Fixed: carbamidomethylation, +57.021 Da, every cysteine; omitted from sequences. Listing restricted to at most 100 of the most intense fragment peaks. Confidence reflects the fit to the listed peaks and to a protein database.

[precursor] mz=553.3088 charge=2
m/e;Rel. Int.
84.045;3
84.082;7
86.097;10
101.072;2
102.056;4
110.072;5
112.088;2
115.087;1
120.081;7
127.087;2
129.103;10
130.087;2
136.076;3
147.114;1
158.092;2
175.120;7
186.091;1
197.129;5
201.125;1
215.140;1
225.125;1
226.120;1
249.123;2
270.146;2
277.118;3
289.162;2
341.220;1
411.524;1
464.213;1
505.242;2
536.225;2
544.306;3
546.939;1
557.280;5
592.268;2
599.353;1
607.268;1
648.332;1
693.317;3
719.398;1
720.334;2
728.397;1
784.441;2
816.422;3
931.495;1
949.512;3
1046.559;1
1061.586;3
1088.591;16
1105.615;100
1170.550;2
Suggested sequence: RTELVQGFR
How sure: fairly high
Modifications: none
Molecular formula: C48H80N16O14
Monoisotopic mass: 1104.6040 Da
Mass error: -0.9 ppm
Explained intensity: 59%
Source protein: Amino-acid acetyltransferase (argA, A0A330GC18)
Protein positions: 6-14
Protein's organism: Enterobacter cloacae
Observed mass: 1104.603 Da
Peaks accounted for:
- Imm-E-H2O, 84.045
- Imm-L/I, 86.097
- Imm-Q, 101.072
- Imm-E, 102.056
- Imm-R-NH3, 112.088
- Imm-F, 120.081
- y1-NH3, 158.092
- y1, 175.120
- prec-H2O^2, 544.306
- b5, 599.353
- b7, 784.441
- b8, 931.495
- y8, 949.512
- prec, 1105.615

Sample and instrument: This sample is of Enterobacter cloacae origin. The sample: strain: ATCC 23355; material: cell lysate; extract: streptavidin enrichment of click-labelled proteins. Digest: trypsin. Run on Q Exactive Plus. Peaks come from MaxQuant's processed lists, in which most multiply charged fragments are given as 1+.